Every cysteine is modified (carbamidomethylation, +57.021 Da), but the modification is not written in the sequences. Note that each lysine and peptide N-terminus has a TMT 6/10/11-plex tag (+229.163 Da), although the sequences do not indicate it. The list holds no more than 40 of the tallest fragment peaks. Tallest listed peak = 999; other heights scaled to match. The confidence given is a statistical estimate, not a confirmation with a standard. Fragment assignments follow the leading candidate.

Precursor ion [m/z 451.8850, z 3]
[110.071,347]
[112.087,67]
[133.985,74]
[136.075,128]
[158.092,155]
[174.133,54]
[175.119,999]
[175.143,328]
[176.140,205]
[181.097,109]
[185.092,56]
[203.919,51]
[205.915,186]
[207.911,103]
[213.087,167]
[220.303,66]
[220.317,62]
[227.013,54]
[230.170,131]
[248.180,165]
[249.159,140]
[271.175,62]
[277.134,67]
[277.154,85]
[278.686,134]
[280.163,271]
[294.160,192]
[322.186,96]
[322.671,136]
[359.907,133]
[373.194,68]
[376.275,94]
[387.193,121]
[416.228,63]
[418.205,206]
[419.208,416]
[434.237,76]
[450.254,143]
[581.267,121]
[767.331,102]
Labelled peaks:
ion	m/z
y1+ +R	175.119
y3++ +GE	181.097
y4+ +G	418.205
y5+ +Y	581.267
y7+ +GE	767.331
b2+ +YG	450.254
b3++ +H	294.160
b4++ +G	322.671
b5++ +E	387.193
y1-NH3+	158.092
imm H	110.071
imm R-NH3	112.087
imm Y	136.075
tag ion	230.170
ID: YGHGEYGGER, 0.99
Formula: C56[13C]4H85N16[15N]O19 | Bonds covered: 7 of 9 | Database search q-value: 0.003 | Measured neutral mass: 1352.633 Da | Specificity: one end was not made by the enzyme | Order taken from the database: Y1-G2, G8-E9

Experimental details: Sample species: Oceanidesulfovibrio marinus. Protein cleavage by trypsin. Acquisition details: instrument Q Exactive Plus, fragmentation HCD.